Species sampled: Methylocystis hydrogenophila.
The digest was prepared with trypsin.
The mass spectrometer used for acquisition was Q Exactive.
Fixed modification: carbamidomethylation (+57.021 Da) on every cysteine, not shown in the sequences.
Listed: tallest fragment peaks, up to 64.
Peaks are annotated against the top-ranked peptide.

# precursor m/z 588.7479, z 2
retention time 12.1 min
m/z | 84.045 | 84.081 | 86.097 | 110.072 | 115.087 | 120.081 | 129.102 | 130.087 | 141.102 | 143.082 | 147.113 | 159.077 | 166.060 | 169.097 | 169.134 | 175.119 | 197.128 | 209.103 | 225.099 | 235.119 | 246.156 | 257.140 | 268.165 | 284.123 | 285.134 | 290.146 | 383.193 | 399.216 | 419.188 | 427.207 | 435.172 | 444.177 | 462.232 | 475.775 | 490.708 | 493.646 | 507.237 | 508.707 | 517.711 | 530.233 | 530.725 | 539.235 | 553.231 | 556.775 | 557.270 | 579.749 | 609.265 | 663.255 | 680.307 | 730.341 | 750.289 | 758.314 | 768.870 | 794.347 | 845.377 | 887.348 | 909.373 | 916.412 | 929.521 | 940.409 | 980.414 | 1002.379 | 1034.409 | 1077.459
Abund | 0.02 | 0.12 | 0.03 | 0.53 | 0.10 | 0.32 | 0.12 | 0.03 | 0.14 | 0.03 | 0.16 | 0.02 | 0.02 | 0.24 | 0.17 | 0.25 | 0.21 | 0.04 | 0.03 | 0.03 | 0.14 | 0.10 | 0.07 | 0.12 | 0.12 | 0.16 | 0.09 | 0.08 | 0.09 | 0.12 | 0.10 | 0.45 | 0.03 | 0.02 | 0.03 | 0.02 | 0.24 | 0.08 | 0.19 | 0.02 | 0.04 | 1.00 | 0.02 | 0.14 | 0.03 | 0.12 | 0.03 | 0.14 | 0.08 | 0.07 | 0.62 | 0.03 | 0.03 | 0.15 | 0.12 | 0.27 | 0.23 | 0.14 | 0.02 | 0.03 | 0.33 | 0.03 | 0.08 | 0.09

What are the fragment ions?
  175.119 y(1)
  419.188 y(3)
  663.255 y(5)
  750.289 y(6)
  1034.409 y(8)
  517.711 y(8)²⁺
  553.231 y(9)²⁺
  143.082 b(2)
  290.146 b(3)
  427.207 b(4)
  758.314 b(7)
  887.348 b(8)
  444.177 b(8)²⁺
  1002.379 b(9)
  508.707 y(8)-H2O²⁺
  435.172 b(8)-H2O²⁺
  115.087 a(2)
  399.216 a(4)
  579.749 precursor-H2O²⁺
  225.099 int HS
  257.140 int FH-CO
  285.134 int FH
  84.045 immonium E-H2O
  110.072 immonium H
  120.081 immonium F

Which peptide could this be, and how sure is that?
AAFHSEDEDR [99%]
Likely co-fragmented peptide: VPADNAM(ox)SEAR [z=2] - b(2) 197.128, y(2) 246.156, b(3) 268.165, b(4) 383.193, y(4) 462.232, y(5) 609.265, y(7) 794.347, y(8) 909.373, y(9) 980.414, y(10) 1077.459